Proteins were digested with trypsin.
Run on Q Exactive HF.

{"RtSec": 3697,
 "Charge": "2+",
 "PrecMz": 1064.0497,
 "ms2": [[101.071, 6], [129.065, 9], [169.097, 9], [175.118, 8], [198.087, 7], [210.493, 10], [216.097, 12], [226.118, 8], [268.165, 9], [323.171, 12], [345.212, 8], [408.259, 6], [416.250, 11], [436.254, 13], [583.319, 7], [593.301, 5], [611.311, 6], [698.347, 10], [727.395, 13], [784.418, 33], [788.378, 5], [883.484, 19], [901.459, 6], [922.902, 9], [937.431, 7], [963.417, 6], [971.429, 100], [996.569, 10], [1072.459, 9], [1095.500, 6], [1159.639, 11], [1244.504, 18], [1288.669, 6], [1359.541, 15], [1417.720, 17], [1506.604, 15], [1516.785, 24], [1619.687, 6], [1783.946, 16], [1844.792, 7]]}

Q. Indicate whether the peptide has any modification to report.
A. No modifications to list.

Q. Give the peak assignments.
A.
a2 101.071
b2 129.065
int PA 169.097
b3-H2O 198.087
b3 216.097
int QP 226.118
int PAV 268.165
y3 345.212
y4 416.250
a7 583.319
b7-H2O 593.301
b7 611.311
y7 727.395
y8 784.418
y9 883.484
y10 996.569
y11 1159.639
y12 1288.669
y13 1417.720
y14 1516.785
y17 1783.946

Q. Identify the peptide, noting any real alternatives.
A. GASQPAVVEEYIVGPVDAPTK (near certain)

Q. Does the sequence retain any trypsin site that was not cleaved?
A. Count: 0.